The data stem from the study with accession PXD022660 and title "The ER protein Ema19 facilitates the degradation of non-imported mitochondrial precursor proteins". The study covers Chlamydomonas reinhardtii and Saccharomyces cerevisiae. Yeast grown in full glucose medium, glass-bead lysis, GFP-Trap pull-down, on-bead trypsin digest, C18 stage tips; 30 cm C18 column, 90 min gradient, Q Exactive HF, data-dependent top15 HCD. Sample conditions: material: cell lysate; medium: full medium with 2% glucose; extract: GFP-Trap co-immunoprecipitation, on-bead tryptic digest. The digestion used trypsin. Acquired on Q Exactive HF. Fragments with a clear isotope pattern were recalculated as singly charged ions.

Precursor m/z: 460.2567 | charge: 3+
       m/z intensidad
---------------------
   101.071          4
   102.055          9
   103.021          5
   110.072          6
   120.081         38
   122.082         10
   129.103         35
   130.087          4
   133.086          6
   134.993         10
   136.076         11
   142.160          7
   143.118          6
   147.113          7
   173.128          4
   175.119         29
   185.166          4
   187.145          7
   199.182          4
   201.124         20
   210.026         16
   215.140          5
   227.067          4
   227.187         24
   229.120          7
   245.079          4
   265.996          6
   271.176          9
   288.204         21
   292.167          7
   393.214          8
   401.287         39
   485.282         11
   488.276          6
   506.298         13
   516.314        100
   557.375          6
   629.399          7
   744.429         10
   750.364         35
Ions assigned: y1 +R at 175.119, y2 +L at 288.204, y3 +I at 401.287, y4 +D at 516.314, y5 +I at 629.399, y6 +D at 744.429, b2 +KY at 292.167, b3 +T at 393.214, b4 +I at 506.298, b6 +ED at 750.364, y2-NH3 at 271.176, TI-CO internal at 187.145, DI-CO internal at 201.124, TI internal at 215.140, ED-H2O internal at 227.067, DI internal at 229.120, ED internal at 245.079, E immonium at 102.055, Y immonium at 136.076
Shortlist:
1. KYTIEDIDILR, probability 0.99
PTMs: none
Chemical formula: C62H103N15O20
Explained intensity: 61%
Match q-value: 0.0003